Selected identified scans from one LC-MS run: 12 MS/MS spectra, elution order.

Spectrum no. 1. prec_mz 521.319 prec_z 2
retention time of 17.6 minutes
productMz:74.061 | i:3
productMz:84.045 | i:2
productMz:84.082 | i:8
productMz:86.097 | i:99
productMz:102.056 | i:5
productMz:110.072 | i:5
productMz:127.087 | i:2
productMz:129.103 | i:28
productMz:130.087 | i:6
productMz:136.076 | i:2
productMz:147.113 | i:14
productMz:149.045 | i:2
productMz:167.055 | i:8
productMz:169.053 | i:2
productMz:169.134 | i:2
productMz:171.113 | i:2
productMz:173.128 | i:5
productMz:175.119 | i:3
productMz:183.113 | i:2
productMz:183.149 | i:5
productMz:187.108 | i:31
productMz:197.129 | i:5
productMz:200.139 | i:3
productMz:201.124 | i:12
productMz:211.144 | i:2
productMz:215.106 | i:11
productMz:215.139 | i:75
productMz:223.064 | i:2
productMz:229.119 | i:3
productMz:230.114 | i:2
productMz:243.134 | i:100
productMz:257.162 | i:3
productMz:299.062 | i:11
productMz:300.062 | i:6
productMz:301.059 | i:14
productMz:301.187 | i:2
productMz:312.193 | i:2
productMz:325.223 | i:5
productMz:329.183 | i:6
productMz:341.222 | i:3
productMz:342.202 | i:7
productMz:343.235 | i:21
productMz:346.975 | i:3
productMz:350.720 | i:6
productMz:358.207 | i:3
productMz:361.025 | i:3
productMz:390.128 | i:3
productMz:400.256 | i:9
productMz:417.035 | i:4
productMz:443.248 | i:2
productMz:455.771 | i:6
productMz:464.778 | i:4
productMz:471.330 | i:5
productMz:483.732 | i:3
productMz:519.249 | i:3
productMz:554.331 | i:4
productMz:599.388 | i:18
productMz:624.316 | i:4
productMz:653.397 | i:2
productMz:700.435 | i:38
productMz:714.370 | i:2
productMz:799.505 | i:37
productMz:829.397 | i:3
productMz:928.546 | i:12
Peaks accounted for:
imm(T) 74.06
imm(E-H2O) 84.05
imm(K-NH3) 84.08
imm(L/I) 86.10
imm(E) 102.06
y1-H2O+ 129.10
y1-NH3+ 130.09
y1+ 147.11
int(PV-CO) 169.13
int(VT-CO) 173.13
int(VT-H2O) 183.11
int(PV) 197.13
int(AK) 200.14
int(VT) 201.12
a2+ 215.14
int(EV) 229.12
int(TGA) 230.11
b2+ 243.13
int(GAK) 257.16
y3-H2O+ 325.22
int(VTGA) 329.18
b3+ 342.20
y3+ 343.24
y7++ 350.72
int(TGAK) 358.21
y8++ 400.26
b4+ 443.25
y9-H2O++ 455.77
y9++ 464.78
y4+ 471.33
y6+ 599.39
y7+ 700.44
y8+ 799.51
y9+ 928.55
Leading candidate: IEVTGAKPVK 99%
Source protein: Toluene tolerance family protein (Pden_2034, A1B3N2)
Neutral mass: 1040.623 Da

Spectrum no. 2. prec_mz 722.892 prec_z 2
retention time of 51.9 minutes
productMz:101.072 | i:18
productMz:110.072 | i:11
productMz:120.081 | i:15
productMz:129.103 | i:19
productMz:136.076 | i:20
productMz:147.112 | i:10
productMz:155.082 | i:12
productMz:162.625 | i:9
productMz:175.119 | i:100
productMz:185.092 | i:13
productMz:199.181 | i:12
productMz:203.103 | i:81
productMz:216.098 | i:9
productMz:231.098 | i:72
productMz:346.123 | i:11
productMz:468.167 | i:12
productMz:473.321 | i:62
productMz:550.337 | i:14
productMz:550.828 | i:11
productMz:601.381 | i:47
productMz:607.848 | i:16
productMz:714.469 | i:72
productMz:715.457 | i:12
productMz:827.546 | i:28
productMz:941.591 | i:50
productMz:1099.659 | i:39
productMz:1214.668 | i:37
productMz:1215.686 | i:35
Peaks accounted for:
imm(Q) 101.07
y1+ 175.12
a2+ 203.10
int(TN) 216.10
b2+ 231.10
b3+ 346.12
y4+ 473.32
y10++ 550.34
y5+ 601.38
y11++ 607.85
y6+ 714.47
y7+ 827.55
y8+ 941.59
y10+ 1099.66
Leading candidate: TEDGTNLLQGLKR 99%
Source protein: Glycine--tRNA ligase beta subunit (glyS, A1AZF8)
Neutral mass: 1443.769 Da

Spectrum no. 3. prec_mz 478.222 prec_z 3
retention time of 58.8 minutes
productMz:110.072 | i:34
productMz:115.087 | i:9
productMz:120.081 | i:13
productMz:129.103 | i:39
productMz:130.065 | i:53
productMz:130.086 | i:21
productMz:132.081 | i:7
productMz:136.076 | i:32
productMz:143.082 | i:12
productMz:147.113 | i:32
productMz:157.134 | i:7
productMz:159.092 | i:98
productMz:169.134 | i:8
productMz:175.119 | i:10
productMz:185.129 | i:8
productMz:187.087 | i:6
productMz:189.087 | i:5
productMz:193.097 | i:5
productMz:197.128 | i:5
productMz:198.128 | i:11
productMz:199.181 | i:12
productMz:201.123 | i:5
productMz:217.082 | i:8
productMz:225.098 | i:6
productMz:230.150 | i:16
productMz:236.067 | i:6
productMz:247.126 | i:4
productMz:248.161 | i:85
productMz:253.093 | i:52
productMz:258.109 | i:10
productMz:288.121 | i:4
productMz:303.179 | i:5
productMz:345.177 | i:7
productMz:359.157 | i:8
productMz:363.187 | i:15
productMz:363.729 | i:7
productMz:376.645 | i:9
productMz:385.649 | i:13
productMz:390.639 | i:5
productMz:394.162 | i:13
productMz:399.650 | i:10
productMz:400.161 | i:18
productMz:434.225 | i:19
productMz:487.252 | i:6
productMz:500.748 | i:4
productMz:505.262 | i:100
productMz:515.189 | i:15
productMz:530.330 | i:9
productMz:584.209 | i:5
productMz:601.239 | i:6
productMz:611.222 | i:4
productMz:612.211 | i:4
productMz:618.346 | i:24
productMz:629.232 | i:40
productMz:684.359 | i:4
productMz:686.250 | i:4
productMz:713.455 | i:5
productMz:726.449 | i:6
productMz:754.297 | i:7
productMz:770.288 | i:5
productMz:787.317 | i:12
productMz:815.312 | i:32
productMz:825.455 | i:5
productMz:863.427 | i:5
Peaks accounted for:
imm(H) 110.07
int(AA-CO) 115.09
imm(F) 120.08
y1-H2O+ 129.10
y1-NH3+ 130.09
int(AA) 143.08
y1+ 147.11
int(LA-CO) 157.13
imm(W) 159.09
int(LA) 185.13
int(DT-CO) 189.09
int(DT) 217.08
a2+ 225.10
y2-H2O+ 230.15
y2+ 248.16
b2+ 253.09
int(AAD) 258.11
int(ADT) 288.12
y3-H2O+ 345.18
int(AADT) 359.16
y3+ 363.19
b6-NH3++ 399.65
b3+ 400.16
y4+ 434.23
y5-H2O+ 487.25
y5+ 505.26
b4+ 515.19
a5+ 601.24
b5-H2O+ 611.22
b5-NH3+ 612.21
y6+ 618.35
b5+ 629.23
a6+ 787.32
b6+ 815.31
Leading candidate: DHFDNWLAADTK 99%
Source protein: DNA topoisomerase 4 subunit B (parE, A1B339)
Neutral mass: 1431.644 Da

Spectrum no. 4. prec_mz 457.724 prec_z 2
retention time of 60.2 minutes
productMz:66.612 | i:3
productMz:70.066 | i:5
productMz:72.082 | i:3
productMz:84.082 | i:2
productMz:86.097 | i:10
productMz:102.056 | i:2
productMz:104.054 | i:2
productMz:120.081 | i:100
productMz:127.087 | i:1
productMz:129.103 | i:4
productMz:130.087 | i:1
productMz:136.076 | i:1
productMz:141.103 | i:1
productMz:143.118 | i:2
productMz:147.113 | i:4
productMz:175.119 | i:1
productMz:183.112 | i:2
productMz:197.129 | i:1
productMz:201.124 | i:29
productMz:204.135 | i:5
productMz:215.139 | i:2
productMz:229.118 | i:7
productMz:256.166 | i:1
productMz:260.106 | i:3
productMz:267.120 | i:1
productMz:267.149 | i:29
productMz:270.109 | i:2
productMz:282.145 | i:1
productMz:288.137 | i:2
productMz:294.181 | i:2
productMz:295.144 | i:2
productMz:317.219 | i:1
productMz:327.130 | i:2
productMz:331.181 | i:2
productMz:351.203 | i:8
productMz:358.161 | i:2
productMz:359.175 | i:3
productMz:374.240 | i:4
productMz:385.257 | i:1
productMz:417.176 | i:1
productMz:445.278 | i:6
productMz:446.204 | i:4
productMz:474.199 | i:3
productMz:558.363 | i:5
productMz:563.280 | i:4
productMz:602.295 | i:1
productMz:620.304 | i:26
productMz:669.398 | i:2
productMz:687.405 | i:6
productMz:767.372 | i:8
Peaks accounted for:
imm(P) 70.07
imm(K-NH3) 84.08
imm(F) 120.08
y1-H2O+ 129.10
y1-NH3+ 130.09
y1+ 147.11
a2+ 267.15
int(GPD) 270.11
y5++ 282.15
y2+ 294.18
b2+ 295.14
int(GPDG) 327.13
y3+ 351.20
int(FGPD) 417.18
y5+ 563.28
y6-H2O+ 602.30
y6+ 620.30
y7+ 767.37
Leading candidate: FFGPDGFK 99%
Source protein: Phosphoglucosamine mutase (glmM, A1AZG3)
Neutral mass: 913.433 Da
Apparently also in the isolation window: DLEIAGLGK/2 at m/z 458.26, with y2+ 204.14, b2+ 229.12, y3+ 317.22, b3+ 358.16, y4+ 374.24, y5+ 445.28, y6+ 558.36, y7+ 687.41

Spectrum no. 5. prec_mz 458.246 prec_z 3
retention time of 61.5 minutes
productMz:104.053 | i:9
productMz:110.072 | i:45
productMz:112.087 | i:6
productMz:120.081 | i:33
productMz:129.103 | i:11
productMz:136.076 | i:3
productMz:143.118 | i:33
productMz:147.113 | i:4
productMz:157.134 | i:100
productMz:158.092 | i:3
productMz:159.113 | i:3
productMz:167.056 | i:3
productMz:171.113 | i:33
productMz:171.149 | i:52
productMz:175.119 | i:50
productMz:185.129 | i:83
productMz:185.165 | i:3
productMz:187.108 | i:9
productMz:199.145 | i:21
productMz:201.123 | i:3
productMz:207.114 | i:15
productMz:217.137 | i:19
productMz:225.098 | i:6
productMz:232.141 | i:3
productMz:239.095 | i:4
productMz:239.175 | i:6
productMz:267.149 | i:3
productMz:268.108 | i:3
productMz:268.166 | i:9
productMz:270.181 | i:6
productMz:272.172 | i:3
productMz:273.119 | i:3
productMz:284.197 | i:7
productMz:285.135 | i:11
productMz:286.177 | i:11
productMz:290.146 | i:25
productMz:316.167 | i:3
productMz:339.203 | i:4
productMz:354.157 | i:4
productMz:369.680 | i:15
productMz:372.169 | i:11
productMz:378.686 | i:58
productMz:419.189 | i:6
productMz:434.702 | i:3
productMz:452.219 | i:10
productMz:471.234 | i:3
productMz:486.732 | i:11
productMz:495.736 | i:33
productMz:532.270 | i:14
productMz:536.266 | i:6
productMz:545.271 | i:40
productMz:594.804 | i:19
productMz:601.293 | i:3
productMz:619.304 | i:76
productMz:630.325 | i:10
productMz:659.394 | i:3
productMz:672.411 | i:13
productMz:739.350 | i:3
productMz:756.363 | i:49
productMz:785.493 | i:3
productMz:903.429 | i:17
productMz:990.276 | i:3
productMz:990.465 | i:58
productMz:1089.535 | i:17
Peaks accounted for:
imm(H) 110.07
imm(R-NH3) 112.09
imm(F) 120.08
int(AV-CO) 143.12
a2+ 157.13
y1-NH3+ 158.09
int(VS-CO) 159.11
int(AV) 171.11
int(VV-CO) 171.15
y1+ 175.12
b2+ 185.13
int(VS) 187.11
int(VV) 199.15
int(SL) 201.12
int(HS) 225.10
int(VVS-H2O) 268.17
int(AVV) 270.18
y2-NH3+ 273.12
b3+ 284.20
int(FH) 285.14
int(VVS) 286.18
y2+ 290.15
int(SFH-H2O) 354.16
y6-H2O++ 369.68
int(SFH) 372.17
y6++ 378.69
y3+ 419.19
y7++ 452.22
int(VSFH) 471.23
y8-H2O++ 486.73
y8++ 495.74
y4+ 532.27
y9-H2O++ 536.27
y9++ 545.27
y10++ 594.80
y5-H2O+ 601.29
y5+ 619.30
y11++ 630.33
y6+ 756.36
y7+ 903.43
y8+ 990.47
y9+ 1089.54
Leading candidate: LAVVSFHSLEDR 99%
Source protein: Ribosomal RNA small subunit methyltransferase H (rsmH, A1AZK1)
Neutral mass: 1371.716 Da

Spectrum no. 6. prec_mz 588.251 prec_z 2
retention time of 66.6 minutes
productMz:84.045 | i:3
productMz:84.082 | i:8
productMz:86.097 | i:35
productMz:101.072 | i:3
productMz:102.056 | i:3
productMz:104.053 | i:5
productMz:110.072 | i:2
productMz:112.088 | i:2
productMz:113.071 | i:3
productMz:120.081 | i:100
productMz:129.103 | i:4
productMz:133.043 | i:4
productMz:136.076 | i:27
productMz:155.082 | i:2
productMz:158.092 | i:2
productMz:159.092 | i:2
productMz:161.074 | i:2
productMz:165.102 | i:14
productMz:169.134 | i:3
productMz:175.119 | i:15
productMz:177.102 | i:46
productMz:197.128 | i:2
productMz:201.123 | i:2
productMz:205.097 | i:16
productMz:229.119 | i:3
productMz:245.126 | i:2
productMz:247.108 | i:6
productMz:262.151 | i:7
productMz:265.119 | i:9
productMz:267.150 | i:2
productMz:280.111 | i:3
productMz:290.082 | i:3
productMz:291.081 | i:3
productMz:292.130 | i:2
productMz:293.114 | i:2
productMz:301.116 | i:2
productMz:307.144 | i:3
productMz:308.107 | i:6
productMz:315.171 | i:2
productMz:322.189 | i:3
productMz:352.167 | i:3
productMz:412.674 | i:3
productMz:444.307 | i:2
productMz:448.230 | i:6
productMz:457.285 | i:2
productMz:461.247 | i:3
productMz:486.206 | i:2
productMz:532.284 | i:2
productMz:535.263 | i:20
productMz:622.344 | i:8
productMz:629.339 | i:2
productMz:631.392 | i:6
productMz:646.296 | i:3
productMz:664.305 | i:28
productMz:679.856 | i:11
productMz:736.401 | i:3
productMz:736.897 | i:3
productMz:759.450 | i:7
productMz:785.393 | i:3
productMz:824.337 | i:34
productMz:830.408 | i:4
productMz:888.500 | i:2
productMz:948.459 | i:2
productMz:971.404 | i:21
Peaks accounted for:
imm(E-H2O) 84.05
imm(E) 102.06
imm(R-NH3) 112.09
imm(F) 120.08
imm(C(cam)) 133.04
y1-NH3+ 158.09
imm(W) 159.09
y1+ 175.12
a2+ 177.10
b2+ 205.10
y2-NH3+ 245.13
y2+ 262.15
int(FC(cam)-CO) 280.11
int(C(cam)E) 290.08
int(FC(cam)) 308.11
b3+ 352.17
y6++ 412.67
y3+ 448.23
y7++ 486.21
y4+ 535.26
y5-H2O+ 646.30
y5+ 664.31
y6+ 824.34
y7+ 971.40
Leading candidate: GFFC(cam)ESWSR 99%
Source protein: dTDP-4-dehydrorhamnose 3,5-epimerase (Pden_2122, A1B3X0)
Neutral mass: 1174.487 Da

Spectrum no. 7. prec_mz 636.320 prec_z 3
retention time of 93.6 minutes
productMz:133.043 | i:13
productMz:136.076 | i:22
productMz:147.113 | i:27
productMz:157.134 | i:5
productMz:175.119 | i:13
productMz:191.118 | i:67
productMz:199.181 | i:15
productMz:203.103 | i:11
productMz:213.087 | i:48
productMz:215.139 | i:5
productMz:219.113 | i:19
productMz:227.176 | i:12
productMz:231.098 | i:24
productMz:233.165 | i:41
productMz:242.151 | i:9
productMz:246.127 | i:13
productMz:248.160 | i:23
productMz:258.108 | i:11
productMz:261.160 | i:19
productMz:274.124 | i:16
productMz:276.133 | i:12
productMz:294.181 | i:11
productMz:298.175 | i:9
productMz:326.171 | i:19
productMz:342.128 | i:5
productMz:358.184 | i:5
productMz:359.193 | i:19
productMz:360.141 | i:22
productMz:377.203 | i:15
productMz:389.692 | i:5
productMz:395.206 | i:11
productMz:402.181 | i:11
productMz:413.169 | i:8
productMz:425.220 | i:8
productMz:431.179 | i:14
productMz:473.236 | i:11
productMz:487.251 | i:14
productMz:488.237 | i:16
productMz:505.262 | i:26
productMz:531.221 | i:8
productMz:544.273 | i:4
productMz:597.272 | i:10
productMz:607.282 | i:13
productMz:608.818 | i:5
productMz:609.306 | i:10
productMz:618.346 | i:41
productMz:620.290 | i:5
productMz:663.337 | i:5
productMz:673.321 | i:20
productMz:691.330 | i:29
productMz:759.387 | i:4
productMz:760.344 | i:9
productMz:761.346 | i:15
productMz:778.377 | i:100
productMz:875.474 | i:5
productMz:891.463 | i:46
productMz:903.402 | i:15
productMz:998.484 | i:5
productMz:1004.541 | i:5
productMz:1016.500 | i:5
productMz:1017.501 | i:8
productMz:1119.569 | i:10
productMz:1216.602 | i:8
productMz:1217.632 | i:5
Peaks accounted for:
imm(C(cam)) 133.04
y1+ 147.11
int(IL-CO) 199.18
int(TE-CO) 203.10
int(PD) 213.09
int(LT) 215.14
int(IL) 227.18
int(TE) 231.10
a2+ 233.17
int(LQ) 242.15
int(LC(cam)-CO) 246.13
y2+ 248.16
int(QE) 258.11
b2+ 261.16
int(LC(cam)) 274.12
int(PDI) 326.17
int(TEE-H2O) 342.13
y3-H2O+ 359.19
int(TEE) 360.14
y3+ 377.20
y6++ 389.69
int(C(cam)LQ) 402.18
int(EAPD) 413.17
int(TEEA) 431.18
b4-H2O+ 473.24
y4-H2O+ 487.25
y4-NH3+ 488.24
y4+ 505.26
int(C(cam)LQE) 531.22
y10++ 608.82
y5+ 618.35
b5+ 620.29
a6+ 663.34
b6-H2O+ 673.32
b6+ 691.33
y6-NH3+ 761.35
y6+ 778.38
y7+ 891.46
b8+ 903.40
b9-H2O+ 998.48
y8+ 1004.54
b9+ 1016.50
y9+ 1119.57
Leading candidate: FLTEEAPDILC(cam)LQETK 99%
Source protein: Exodeoxyribonuclease III Xth (Pden_2372, A1B4L8)
Neutral mass: 1905.938 Da

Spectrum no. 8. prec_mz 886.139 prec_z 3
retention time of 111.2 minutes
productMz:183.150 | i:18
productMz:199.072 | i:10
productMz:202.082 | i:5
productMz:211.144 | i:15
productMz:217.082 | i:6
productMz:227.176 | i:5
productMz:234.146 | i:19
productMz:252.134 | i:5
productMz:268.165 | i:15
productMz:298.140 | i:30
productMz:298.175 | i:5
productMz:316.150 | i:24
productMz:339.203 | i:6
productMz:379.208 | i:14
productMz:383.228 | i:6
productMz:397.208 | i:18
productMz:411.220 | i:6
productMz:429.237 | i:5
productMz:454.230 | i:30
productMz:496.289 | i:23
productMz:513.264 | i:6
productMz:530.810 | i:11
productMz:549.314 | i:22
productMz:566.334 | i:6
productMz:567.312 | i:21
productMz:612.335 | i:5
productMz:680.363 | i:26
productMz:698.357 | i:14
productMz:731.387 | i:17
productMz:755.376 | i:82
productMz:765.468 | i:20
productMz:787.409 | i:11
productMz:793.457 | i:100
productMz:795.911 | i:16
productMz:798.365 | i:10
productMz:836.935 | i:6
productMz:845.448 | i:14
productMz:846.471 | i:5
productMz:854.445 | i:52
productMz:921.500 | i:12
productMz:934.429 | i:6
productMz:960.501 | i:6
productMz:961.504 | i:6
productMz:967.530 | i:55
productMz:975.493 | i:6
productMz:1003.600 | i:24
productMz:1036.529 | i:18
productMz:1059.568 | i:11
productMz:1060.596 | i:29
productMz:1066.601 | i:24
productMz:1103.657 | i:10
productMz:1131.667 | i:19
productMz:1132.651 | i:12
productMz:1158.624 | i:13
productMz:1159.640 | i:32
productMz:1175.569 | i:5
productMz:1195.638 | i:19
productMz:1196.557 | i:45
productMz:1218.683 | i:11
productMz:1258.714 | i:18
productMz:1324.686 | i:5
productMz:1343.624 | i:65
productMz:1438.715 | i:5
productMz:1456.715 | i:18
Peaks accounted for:
int(PL-CO) 183.15
int(SN) 202.08
int(PL) 211.14
y2+ 234.15
int(PLG) 268.17
int(PSL) 298.18
int(PLGA) 339.20
y3+ 397.21
y4+ 454.23
b4+ 496.29
b10++ 530.81
b11++ 566.33
y5+ 567.31
b6+ 680.36
y6+ 698.36
b14++ 731.39
y7+ 755.38
a7+ 765.47
b15-NH3++ 787.41
b7+ 793.46
b15++ 795.91
b16-NH3++ 836.94
b16++ 845.45
y8+ 854.45
y9+ 967.53
b9+ 1003.60
y10+ 1066.60
a11+ 1103.66
b11+ 1131.67
y11+ 1195.64
b12+ 1218.68
y12+ 1324.69
y13+ 1438.72
Leading candidate: RPLEPSLPLGASNEEVIVGMLGYSK 99%
Source protein: L-carnitine dehydratase/bile acid-inducible protein F (Pden_3227, A1B714)
Neutral mass: 2655.395 Da
Apparently also in the isolation window: ESVIFC(cam)DQIMGLGFR/2 at m/z 886.43, with b2+ 217.08, b3+ 316.15, y3+ 379.21, b4+ 429.24, y5+ 549.31, y8+ 921.50, y9+ 1036.53, y10+ 1196.56, y11+ 1343.62, y12+ 1456.72

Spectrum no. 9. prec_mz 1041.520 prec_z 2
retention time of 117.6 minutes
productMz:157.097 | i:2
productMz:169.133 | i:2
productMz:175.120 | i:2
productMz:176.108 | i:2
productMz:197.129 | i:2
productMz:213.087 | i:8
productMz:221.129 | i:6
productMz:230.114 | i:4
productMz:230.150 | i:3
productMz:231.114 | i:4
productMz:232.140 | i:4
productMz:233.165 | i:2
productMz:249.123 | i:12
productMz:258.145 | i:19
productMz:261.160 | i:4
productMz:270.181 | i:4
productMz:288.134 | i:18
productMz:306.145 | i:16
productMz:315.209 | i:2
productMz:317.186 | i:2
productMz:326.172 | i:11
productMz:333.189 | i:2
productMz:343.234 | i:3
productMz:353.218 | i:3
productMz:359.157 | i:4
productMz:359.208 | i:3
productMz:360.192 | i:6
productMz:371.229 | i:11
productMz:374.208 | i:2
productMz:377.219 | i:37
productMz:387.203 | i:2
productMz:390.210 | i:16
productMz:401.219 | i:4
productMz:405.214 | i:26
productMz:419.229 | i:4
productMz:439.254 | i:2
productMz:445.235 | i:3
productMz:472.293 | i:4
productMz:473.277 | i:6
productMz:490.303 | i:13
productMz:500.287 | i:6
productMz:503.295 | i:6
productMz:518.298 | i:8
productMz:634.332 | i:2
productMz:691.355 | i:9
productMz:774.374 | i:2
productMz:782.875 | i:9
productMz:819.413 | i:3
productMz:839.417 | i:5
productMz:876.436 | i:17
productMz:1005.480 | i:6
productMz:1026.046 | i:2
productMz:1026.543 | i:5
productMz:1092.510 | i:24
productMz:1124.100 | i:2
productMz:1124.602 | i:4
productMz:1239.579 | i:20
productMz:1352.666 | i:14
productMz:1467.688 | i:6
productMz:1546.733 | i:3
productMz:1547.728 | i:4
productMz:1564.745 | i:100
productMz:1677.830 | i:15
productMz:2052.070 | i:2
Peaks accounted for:
int(GV) 157.10
y1+ 175.12
int(PD) 213.09
a2+ 221.13
b2-H2O+ 231.11
y2+ 232.14
int(LF-CO) 233.17
b2+ 249.12
int(TGV) 258.15
int(LF) 261.16
int(GVL) 270.18
b3-H2O+ 288.13
b3+ 306.15
int(LPD) 326.17
y3+ 333.19
int(TGVL) 371.23
a4+ 377.22
b4-H2O+ 387.20
y4+ 390.21
b4+ 405.21
int(LPDL) 439.25
a5+ 490.30
b5-H2O+ 500.29
y5+ 503.30
b5+ 518.30
y6+ 634.33
y7+ 691.36
y15++ 782.88
y8+ 819.41
y16++ 839.42
y9+ 876.44
y10+ 1005.48
y11+ 1092.51
y12+ 1239.58
y13+ 1352.67
y14+ 1467.69
y15-H2O+ 1546.73
y15-NH3+ 1547.73
y15+ 1564.75
y16+ 1677.83
Leading candidate: FTGVLPDLFSEGQGMIGTGR 99%
Source protein: Cytochrome c-type biogenesis protein CcmE (ccmE, A1B946)
Neutral mass: 2081.025 Da

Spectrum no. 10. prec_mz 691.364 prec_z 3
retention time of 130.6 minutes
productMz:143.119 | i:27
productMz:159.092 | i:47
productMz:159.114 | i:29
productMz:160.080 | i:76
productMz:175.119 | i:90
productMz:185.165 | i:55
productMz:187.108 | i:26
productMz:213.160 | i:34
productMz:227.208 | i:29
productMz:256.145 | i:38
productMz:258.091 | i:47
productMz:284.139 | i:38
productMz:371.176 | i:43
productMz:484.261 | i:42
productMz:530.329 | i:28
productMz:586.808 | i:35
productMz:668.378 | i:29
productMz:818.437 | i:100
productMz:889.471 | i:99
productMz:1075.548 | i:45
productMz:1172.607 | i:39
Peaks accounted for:
imm(W) 159.09
y1+ 175.12
int(PW-CO) 256.15
int(PC(cam)) 258.09
int(PW) 284.14
int(PC(cam)I) 371.18
int(PC(cam)IL) 484.26
y10++ 586.81
int(PC(cam)ILLA) 668.38
y7+ 818.44
y8+ 889.47
y9+ 1075.55
y10+ 1172.61
Leading candidate: MTPC(cam)ILLAPWANSLTLDR 90%
Source protein: Uncharacterized protein (Pden_0444, A1AZ64)
Neutral mass: 2071.070 Da

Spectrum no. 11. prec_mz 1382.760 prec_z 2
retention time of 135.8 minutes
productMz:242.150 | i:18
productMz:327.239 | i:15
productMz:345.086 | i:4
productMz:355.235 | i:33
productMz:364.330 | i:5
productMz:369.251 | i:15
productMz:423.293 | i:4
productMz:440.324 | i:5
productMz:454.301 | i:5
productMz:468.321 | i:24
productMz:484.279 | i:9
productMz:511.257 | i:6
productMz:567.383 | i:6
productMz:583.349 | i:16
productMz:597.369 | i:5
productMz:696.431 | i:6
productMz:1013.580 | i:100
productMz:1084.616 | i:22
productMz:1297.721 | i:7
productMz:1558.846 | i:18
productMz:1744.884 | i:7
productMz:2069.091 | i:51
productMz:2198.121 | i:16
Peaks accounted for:
b3+ 242.15
a4+ 327.24
b4+ 355.24
int(AAII) 369.25
a5+ 440.32
b5+ 468.32
b6+ 567.38
b7+ 696.43
y9+ 1013.58
y10+ 1084.62
y12+ 1297.72
y15+ 1558.85
y17+ 1744.88
y20+ 2069.09
y21+ 2198.12
Leading candidate: VAAIIVEPVQGEGGFNVAPPEFLAALR 90%
Source protein: 5-aminovalerate transaminase (Pden_4414, A1BAD4)
Neutral mass: 2763.505 Da

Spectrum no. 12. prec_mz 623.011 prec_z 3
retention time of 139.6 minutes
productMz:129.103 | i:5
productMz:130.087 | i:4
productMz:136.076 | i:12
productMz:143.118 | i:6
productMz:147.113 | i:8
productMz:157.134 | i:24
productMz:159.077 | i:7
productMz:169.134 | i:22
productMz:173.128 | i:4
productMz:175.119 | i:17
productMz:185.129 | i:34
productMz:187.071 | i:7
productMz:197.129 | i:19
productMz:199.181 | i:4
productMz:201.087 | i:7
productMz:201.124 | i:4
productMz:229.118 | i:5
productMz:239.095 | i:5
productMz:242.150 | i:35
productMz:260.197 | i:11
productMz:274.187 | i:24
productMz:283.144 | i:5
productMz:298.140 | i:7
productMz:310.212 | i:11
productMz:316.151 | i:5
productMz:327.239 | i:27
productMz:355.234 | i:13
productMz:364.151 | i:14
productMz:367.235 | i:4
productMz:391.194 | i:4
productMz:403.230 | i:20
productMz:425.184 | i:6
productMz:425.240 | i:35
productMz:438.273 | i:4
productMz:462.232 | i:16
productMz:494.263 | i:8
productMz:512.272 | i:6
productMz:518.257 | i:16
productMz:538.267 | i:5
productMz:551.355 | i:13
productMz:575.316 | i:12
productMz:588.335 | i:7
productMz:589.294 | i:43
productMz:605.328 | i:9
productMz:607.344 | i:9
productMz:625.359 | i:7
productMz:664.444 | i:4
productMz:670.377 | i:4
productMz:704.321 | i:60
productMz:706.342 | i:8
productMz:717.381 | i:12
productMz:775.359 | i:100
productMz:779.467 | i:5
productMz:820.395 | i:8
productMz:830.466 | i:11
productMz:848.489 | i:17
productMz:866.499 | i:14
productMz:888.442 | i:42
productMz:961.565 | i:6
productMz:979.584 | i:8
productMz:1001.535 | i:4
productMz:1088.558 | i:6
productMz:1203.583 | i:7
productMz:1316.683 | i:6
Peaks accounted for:
a2+ 157.13
int(AD-CO) 159.08
int(PV-CO) 169.13
int(SL-CO) 173.13
y1+ 175.12
b2+ 185.13
int(AD) 187.07
int(PV) 197.13
int(SL) 201.12
int(LD) 229.12
b3+ 242.15
y2+ 274.19
int(LDS-H2O) 298.14
int(LPV) 310.21
int(LDS) 316.15
a4+ 327.24
b4+ 355.23
int(GLPV) 367.24
y3+ 403.23
int(PVLD) 425.24
int(PVLDS) 512.27
y4+ 518.26
b6+ 551.36
y5+ 589.29
int(PVLDSL) 625.36
b7+ 664.44
y6+ 704.32
y7+ 775.36
b8+ 779.47
b9-H2O+ 848.49
b9+ 866.50
y8+ 888.44
b10-H2O+ 961.57
b10+ 979.58
y9+ 1001.54
y10+ 1088.56
y11+ 1203.58
Leading candidate: LAGLPVLDSLIADADEVR 99%
Source protein: D-alanine--D-alanine ligase (ddl, A1BAL0)
Neutral mass: 1866.011 Da
Apparently also in the isolation window: YFNIIIEGVNMLASER/3 at m/z 623.66, with y3+ 391.19, b3+ 425.18, y4+ 462.23, b4+ 538.27, y5+ 575.32, y7+ 820.40

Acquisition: Organism(s): Paracoccus denitrificans PD1222. Sample details: strain: PD1222; material: cells; time: mid-exponential phase; extract: SDS lysate, tryptic peptides (SP3). The proteins had been digested by trypsin. Spectra from Q Exactive.